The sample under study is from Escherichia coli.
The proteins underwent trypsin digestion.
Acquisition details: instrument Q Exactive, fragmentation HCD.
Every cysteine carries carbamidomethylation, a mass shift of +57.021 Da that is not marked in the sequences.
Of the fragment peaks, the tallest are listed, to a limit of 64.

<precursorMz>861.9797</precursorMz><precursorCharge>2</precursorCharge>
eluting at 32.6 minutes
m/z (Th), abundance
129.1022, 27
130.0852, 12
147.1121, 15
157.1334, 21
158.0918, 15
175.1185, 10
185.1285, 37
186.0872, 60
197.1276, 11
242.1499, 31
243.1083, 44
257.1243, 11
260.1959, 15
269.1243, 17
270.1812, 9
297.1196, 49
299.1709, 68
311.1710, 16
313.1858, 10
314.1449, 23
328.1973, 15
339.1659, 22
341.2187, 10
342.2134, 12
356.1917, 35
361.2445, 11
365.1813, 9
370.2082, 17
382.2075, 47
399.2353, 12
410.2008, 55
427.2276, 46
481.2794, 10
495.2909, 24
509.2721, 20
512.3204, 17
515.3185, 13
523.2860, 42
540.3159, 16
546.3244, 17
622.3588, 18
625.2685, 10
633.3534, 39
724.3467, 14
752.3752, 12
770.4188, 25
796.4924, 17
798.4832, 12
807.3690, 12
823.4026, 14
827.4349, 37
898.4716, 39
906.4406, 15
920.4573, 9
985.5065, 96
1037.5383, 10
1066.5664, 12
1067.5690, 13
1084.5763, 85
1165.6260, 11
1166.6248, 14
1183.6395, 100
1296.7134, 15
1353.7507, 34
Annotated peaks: y1 147.1121 | y2 260.1959 | y3 361.2445 | y5 546.3244 | y6 633.3534 | y7 770.4188 | y8 827.4349 | y9 898.4716 | y10 985.5065 | y11 1084.5763 | y12 1183.6395 | y13 1296.7134 | y14 1353.7507 | b2 185.1285 | b3 299.1709 | b4 370.2082 | b5 427.2276 | b6 540.3159 | y1-H2O 129.1022 | y1-NH3 130.0852 | y11-H2O 1066.5664 | y12-H2O 1165.6260 | y12-NH3 1166.6248 | b5-NH3 410.2008 | b6-NH3 523.2860 | b7-NH3 622.3588 | a2 157.1334 | a4 342.2134 | a5 399.2353 | a6 512.3204 | int(AN-CO) 158.0918 | int(AN) 186.0872 | int(AGI) 242.1499 | int(NAG) 243.1083 | int(ANA) 257.1243 | int(GIV) 270.1812 | int(ANAG) 314.1449 | int(AGIV) 341.2187 | int(NAGI) 356.1917 | y11-H2O M+1 1067.5690
Matches:
#1 LANAGIVVSAGHSNATLK (prob. 99%)
Precursor mass error: +1.4 ppm
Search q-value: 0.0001
Taxon: Escherichia coli
Observed mass: 1721.945 Da
Order not fixed by the main ion series: L1-A2, N14-A15